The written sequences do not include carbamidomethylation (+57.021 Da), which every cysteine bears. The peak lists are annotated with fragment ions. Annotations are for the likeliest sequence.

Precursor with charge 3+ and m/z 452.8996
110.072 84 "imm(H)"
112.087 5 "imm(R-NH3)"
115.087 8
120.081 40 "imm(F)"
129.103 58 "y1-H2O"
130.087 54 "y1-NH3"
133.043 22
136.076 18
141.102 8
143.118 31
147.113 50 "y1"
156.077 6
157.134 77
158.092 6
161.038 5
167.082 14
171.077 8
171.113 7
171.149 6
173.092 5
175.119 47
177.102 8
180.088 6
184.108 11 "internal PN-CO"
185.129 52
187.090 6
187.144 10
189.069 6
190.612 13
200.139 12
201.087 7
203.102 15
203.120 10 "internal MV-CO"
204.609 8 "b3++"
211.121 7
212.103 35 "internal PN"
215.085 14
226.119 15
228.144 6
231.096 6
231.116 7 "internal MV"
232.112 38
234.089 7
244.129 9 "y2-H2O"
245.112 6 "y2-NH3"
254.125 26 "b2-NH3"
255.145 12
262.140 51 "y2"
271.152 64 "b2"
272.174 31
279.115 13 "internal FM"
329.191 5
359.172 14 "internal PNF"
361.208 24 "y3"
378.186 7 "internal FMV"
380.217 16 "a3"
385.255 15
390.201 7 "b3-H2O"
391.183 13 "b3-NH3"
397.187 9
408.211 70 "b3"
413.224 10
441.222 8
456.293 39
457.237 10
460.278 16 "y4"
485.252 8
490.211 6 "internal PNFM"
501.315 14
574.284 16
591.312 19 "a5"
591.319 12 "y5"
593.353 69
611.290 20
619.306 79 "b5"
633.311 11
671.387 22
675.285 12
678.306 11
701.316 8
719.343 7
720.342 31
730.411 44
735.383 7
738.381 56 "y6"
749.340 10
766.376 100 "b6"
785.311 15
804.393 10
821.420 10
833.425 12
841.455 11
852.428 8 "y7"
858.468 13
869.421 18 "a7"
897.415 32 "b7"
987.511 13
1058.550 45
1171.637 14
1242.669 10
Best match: NRHPNFMVVDK
Confidence in the match: confident
Next best: none in contention
Molecular formula: C59H93N19O16S
Intensity explained: 49%
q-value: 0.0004

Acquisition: Species listed for the study: Spodoptera frugiperda and Trichoplusia ni. Digestion protease: trypsin. Peaks come from MaxQuant's processed lists, in which most multiply charged fragments are given as 1+.